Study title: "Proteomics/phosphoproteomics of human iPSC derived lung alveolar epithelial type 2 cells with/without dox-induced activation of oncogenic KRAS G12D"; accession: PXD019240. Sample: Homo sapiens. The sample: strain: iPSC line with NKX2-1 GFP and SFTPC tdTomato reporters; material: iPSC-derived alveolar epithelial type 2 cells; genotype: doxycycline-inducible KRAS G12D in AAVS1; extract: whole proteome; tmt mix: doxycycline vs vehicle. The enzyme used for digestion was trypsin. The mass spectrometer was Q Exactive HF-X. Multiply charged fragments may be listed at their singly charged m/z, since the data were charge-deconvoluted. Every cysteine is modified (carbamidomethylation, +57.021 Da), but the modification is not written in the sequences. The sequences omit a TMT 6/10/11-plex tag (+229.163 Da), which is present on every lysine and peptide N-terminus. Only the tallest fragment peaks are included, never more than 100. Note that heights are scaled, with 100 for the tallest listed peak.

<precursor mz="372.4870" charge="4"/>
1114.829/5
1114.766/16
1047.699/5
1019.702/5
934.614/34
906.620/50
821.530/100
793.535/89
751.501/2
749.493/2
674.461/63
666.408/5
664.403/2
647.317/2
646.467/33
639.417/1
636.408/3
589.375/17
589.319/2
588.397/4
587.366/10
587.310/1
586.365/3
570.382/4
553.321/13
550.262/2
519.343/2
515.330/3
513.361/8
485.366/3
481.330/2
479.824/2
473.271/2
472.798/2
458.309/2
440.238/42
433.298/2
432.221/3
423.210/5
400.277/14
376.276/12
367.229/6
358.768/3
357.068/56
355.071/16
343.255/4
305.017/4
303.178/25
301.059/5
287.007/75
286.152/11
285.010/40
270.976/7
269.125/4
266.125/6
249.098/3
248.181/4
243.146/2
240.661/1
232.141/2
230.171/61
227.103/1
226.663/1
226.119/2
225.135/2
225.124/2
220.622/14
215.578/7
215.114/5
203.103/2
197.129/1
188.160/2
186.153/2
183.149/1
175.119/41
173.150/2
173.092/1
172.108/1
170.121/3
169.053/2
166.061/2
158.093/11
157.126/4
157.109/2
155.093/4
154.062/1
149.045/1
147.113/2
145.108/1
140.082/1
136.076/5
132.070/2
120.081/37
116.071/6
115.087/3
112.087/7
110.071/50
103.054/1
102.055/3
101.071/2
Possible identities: {"SKFIIHQR": "50%", "SKFILHQR": "50%"}
Neutral mass: 1485.919 Da
What each peak is (first sequence): {"101.07": "imm. Q", "110.07": "imm. H", "112.09": "imm. R-NH3", "120.08": "imm. F", "157.11": "y_1-H2O", "158.09": "y_1-NH3", "175.12": "y_1", "220.62": "y_3 2+", "230.17": "cleaved tag", "266.13": "internal-HQ", "286.15": "y_2-NH3", "303.18": "y_2", "423.21": "y_3-NH3", "440.24": "y_3", "553.32": "y_4", "646.47": "a_2", "666.41": "y_5", "674.46": "b_2", "793.54": "a_3", "821.53": "b_3", "906.62": "a_4", "934.61": "b_4", "1019.70": "a_5", "1047.70": "b_5"}